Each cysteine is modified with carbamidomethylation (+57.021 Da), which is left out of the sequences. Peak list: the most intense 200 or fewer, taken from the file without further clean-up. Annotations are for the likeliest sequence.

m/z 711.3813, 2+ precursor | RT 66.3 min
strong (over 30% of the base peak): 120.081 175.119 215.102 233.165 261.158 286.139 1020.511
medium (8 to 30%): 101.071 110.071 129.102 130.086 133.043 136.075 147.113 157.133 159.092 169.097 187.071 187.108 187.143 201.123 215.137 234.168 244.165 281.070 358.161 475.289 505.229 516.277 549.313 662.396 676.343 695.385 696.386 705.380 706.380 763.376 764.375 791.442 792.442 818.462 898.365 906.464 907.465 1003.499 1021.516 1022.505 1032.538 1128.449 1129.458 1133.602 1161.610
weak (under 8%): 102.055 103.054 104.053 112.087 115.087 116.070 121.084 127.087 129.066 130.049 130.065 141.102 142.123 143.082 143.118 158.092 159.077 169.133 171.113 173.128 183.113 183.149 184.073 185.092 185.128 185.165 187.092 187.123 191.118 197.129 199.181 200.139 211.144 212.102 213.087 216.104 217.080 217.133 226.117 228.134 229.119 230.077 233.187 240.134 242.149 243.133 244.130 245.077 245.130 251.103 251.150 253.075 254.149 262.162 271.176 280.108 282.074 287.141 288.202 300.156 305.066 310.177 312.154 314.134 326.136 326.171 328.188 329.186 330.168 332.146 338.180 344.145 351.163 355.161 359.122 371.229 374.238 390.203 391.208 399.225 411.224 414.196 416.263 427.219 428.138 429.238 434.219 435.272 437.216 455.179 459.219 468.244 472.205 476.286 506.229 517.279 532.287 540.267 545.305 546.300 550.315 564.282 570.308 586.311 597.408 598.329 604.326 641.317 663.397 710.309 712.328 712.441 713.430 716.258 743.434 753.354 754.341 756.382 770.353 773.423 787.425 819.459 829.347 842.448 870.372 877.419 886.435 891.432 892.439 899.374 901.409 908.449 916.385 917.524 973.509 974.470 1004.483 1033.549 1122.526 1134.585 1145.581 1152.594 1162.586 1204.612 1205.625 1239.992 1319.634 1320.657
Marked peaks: {"147.113": "y(1) +K", "374.238": "y(3) +IN", "475.289": "y(4) +T", "604.326": "y(5) +E", "705.380": "y(6) +T", "818.462": "y(7) +I", "917.524": "y(8) +V", "1032.538": "y(9) +D", "261.158": "b(2) +FL", "390.203": "b(3) +E", "505.229": "b(4) +D", "1161.610": "b(10)", "129.102": "y(1)-H2O", "130.086": "y(1)-NH3", "244.130": "y(2)-NH3", "586.311": "y(5)-H2O", "233.165": "a(2)", "1133.602": "a(10)", "314.134": "int. TET-H2O", "326.136": "int. EDV-H2O", "328.188": "int. DVI", "332.146": "int. TET", "344.145": "int. EDV", "358.161": "int. LED", "102.055": "immonium E", "120.081": "immonium F", "121.084": "immonium F M+1", "234.168": "a(2) M+1", "262.162": "b(2) M+1", "506.229": "b(4) M+1", "706.380": "y(6) M+1", "819.459": "y(7) M+1", "1033.549": "y(9) M+1"}
Peptide candidates:
1) FLEDVITETINK: 99%
Modifications: none
Calculated mass: 1420.7450 Da
Explained intensity: 28%
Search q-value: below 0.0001
Neutral mass: 1420.748 Da
Probably mixed in: VDALNDEINFLR (2+), giving y(1) 175.119, b(2) 215.102, b(3) 286.139, y(2) 288.202, b(4) 399.225, y(3) 435.272, y(4) 549.313, y(5) 662.396, y(6) 791.442, y(7) 906.464, y(8) 1020.511

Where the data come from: This one is from Ovis aries. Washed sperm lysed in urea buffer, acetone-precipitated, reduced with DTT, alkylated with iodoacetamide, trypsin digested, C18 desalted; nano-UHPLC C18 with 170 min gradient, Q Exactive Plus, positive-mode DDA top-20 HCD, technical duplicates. Experimental condition: strain: hair sheep. Protease for the digest: trypsin. Acquired on Q Exactive Plus.